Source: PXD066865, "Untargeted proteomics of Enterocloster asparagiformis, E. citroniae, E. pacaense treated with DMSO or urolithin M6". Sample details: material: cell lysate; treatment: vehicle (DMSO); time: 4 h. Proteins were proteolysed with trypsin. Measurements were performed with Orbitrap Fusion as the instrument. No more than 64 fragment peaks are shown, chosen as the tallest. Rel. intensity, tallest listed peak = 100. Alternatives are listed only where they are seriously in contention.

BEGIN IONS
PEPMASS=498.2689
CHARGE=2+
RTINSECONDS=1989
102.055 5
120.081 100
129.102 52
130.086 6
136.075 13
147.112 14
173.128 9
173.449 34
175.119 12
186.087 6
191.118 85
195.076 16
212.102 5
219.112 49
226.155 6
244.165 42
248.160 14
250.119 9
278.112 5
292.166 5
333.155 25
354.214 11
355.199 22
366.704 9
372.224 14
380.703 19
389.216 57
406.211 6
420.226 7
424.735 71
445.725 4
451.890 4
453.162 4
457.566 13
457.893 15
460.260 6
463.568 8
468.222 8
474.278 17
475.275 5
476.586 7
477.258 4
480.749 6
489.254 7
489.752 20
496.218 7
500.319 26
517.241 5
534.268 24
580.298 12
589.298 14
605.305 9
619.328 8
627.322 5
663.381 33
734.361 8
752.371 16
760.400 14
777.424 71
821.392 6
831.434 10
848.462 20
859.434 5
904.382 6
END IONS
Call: FANYKQPK - 0.99
PTMs: none; Elemental formula: C47H70N12O12; Monoisotopic mass: 994.5236 Da; Mass error: -0.4 ppm; Intensity explained: 76%; Bonds covered: 7 of 7; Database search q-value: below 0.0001; From protein: Cell division protein FtsZ (ftsZ, C0D336)
Fragment ions: 120.081 imm(F) | 129.102 y1-H2O | 130.086 y1-NH3 | 136.075 imm(Y) | 147.112 y1 | 186.087 int AN | 191.118 a2 | 219.112 b2 | 226.155 y2-H2O | 244.165 y2 | 250.119 int NY-CO | 278.112 int NY | 292.166 int YK | 333.155 b3 | 354.214 y3-H2O | 355.199 y3-NH3 | 372.224 y3 | 380.703 y6-NH3^2+ | 389.216 y6^2+ | 406.211 int NYK | 420.226 int YKQ | 424.735 y7^2+ | 468.222 a4 | 489.752 p-NH3^2+ | 496.218 b4 | 500.319 y4 | 534.268 int NYKQ | 663.381 y5 | 734.361 b6-H2O | 752.371 b6 | 760.400 y6-NH3 | 777.424 y6 | 831.434 y7-NH3 | 848.462 y7